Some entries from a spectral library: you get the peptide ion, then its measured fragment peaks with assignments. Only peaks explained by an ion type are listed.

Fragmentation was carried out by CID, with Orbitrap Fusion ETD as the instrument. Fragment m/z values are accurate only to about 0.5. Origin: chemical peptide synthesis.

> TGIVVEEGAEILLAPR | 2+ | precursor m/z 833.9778
272.13 (34.0) "y2 or b3"
343.15 (100.0) "y3"
456.24 (47.0) "y4"
457.22 (12.9) "y4 iso1"
569.36 (47.8) "y5"
570.39 (20.1) "y5 iso1"
599.28 (11.8) "b6"
682.48 (23.2) "y6"
698.66 (35.6) "y13++"
728.38 (26.2) "b7"
729.44 (11.6) "b7 iso1"
811.50 (23.0) "y7"
825.14 (71.7) "p-H2O++"
882.54 (13.7) "y8"
939.50 (33.4) "y9"
940.45 (19.3) "y9 iso1"
985.42 (15.8) "b10"
986.41 (12.1) "b10 iso1"
1068.53 (21.4) "y10"
1069.53 (16.3) "y10 iso1"
1098.49 (39.8) "b11"
1099.50 (25.2) "b11 iso1"
1197.61 (35.4) "y11"
1198.60 (24.0) "y11 iso1"
1211.60 (46.1) "b12"
1324.70 (91.9) "b13"
1325.70 (89.7) "b13 iso1"
1395.73 (52.3) "y13 or b14"
Confidence in the match: 0.90

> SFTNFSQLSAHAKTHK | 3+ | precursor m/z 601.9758
207.05 (18.0) "a2"
235.04 (10.9) "b2"
336.14 (6.2) "b3"
432.12 (3.7) "b4-H2O"
440.25 (2.8) "y8++"
518.07 (41.6) "y14-H2O+++"
524.15 (16.9) "y14+++"
553.56 (11.7) "b15+++"
560.96 (4.5) "y10++"
573.35 (10.0) "y15+++"
579.26 (4.1) "b5-H2O"
580.22 (6.5) "b5-NH3"
584.24 (20.2) "y5"
585.14 (5.7) "y5 iso1"
677.95 (24.1) "y12++"
734.97 (30.8) "y13++"
776.52 (31.4) "y14-H2O++"
785.39 (100.0) "y14++"
829.50 (6.8) "b15++"
Confidence in the match: 0.99

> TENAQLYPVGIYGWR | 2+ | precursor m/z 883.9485
398.11 (1.0) "b4-H2O"
416.14 (2.2) "b4"
418.22 (3.7) "y3"
526.19 (1.9) "b5-H2O"
527.19 (2.4) "b5-NH3"
544.22 (3.3) "b5"
581.25 (16.4) "y4"
582.27 (2.0) "y4 iso1"
639.31 (7.6) "b6-H2O"
640.28 (10.3) "b6-NH3"
641.24 (1.5) "b6-NH3 iso1"
657.30 (11.3) "b6"
658.29 (1.2) "b6 iso1"
694.35 (1.8) "y5"
751.37 (13.2) "y6"
752.42 (2.5) "y6 iso1"
768.86 (2.0) "y13++"
802.37 (13.9) "b7-H2O"
803.30 (24.3) "b7-NH3"
804.31 (3.9) "b7-NH3 iso1"
820.39 (22.7) "b7"
821.33 (3.8) "b7 iso1"
947.49 (100.0) "y8"
948.46 (23.5) "y8 iso1"
999.49 (2.0) "b9-NH3"
1016.41 (6.2) "b9"
1017.43 (1.4) "b9 iso1"
1110.51 (55.5) "y9"
1111.51 (14.8) "y9 iso1"
1169.52 (3.0) "b11-NH3"
1186.51 (9.1) "b11"
1187.49 (2.6) "b11 iso1"
1223.59 (16.5) "y10"
1224.61 (4.8) "y10 iso1"
1349.57 (3.8) "b12"
1350.66 (1.6) "b12 iso1"
1351.68 (7.1) "y11"
1352.66 (2.1) "y11 iso1"
1422.70 (2.2) "y12"
1423.67 (1.0) "y12 iso1"
1592.76 (2.0) "b14"
Confidence in the match: 0.99

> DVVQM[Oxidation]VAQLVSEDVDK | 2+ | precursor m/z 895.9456
262.06 (2.8) "y2"
361.19 (3.5) "y3"
476.23 (20.9) "y4"
477.22 (2.8) "y4 iso1"
571.21 (3.4) "b5-H2O"
587.24 (2.6) "y5-H2O"
589.23 (7.4) "b5"
605.21 (9.5) "y5"
660.32 (3.4) "a6"
670.26 (5.7) "b6-H2O"
674.31 (5.9) "y6-H2O"
688.37 (17.9) "b6"
689.34 (2.7) "b6 iso1"
692.32 (100.0) "y6"
693.29 (12.9) "y6 iso1"
730.44 (12.7) "y13-H2O++"
739.48 (24.0) "y13++"
741.27 (2.7) "b7-H2O"
759.35 (19.0) "b7"
773.36 (3.0) "y7-H2O"
788.95 (24.6) "y14++"
791.36 (32.0) "y7"
792.36 (4.1) "y7 iso1"
904.43 (19.9) "y8"
905.51 (2.6) "y8 iso1"
982.48 (2.6) "b9-H2O"
983.41 (3.0) "b9-NH3"
1000.49 (31.4) "b9"
1001.50 (6.3) "b9 iso1"
1014.42 (2.1) "y9-H2O"
1015.45 (5.2) "y9-NH3"
1016.51 (2.6) "y9-NH3 iso1"
1032.46 (24.5) "y9"
1033.51 (4.3) "y9 iso1"
1081.54 (4.7) "b10-H2O"
1082.52 (5.9) "b10-NH3"
1083.49 (2.0) "b10-NH3 iso1"
1085.58 (2.2) "y10-H2O"
1099.54 (80.9) "b10"
1100.54 (17.3) "b10 iso1"
1103.51 (44.9) "y10"
1104.53 (7.9) "y10 iso1"
1168.61 (2.5) "b11-H2O"
1186.53 (7.1) "b11"
1202.58 (17.8) "y11"
1203.59 (3.0) "y11 iso1"
1297.61 (11.0) "b12-H2O"
1315.61 (9.1) "b12"
1349.61 (14.6) "y12"
1350.64 (3.1) "y12 iso1"
1430.66 (4.5) "b13"
1477.67 (6.3) "y13"
1529.67 (9.0) "b14"
1530.69 (3.1) "b14 iso1"
1644.79 (4.1) "b15"
Confidence in the match: 0.99